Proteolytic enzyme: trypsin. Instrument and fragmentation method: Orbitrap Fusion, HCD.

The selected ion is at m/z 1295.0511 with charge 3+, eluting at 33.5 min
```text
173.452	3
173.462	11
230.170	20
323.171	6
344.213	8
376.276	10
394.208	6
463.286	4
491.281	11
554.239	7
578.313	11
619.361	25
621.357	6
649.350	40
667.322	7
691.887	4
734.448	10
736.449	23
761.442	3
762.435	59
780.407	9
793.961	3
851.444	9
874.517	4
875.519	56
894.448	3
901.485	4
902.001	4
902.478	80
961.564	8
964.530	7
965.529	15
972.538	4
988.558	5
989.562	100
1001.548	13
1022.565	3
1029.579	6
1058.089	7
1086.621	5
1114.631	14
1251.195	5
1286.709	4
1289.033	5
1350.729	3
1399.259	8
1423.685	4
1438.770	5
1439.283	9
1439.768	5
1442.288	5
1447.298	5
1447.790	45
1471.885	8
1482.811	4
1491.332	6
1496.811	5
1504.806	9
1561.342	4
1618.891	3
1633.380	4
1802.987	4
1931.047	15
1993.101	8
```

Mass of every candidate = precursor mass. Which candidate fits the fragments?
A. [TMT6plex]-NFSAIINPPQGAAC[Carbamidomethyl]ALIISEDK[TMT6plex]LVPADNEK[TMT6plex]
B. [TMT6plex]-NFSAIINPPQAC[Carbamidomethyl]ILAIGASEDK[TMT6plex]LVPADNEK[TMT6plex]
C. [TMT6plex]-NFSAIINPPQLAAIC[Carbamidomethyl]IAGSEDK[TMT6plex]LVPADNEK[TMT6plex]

Option B. Count of matched b and y ions: 26 for A, 29 for B and 27 for C.

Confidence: 99%
Interpreted peaks: 376.276 y1 | 619.361 y3 | 902.478 y6 | 1001.548 y7 | 1114.631 y8 | 1471.885 y9 | 736.449 y9(2+) | 793.961 y10(2+) | 1802.987 y12 | 902.001 y12(2+) | 1931.047 y14 | 1022.565 y15(2+) | 1058.089 y16(2+) | 1251.195 y19(2+) | 1286.709 y20(2+) | 1350.729 y21(2+) | 1399.259 y22(2+) | 1447.790 y23(2+) | 1504.806 y24(2+) | 1561.342 y25(2+) | 344.213 b1 | 491.281 b2 | 578.313 b3 | 649.350 b4 | 762.435 b5 | 875.519 b6 | 989.562 b7 | 1086.621 b8 | 1491.332 b24(2+) | 394.208 y5-H2O(2+) | 1438.770 y23-H2O(2+) | 1439.283 y23-NH3(2+) | 972.538 b7-NH3 | 1482.811 b24-NH3(2+) | 463.286 a2 | 621.357 a4 | 961.564 a7 | 1289.033 prec-H2O(3+) | 323.171 int PPQ | 554.239 int PPQAC[Carbamidomethyl] | 667.322 int PPQAC[Carbamidomethyl]I | 230.170 cleaved tag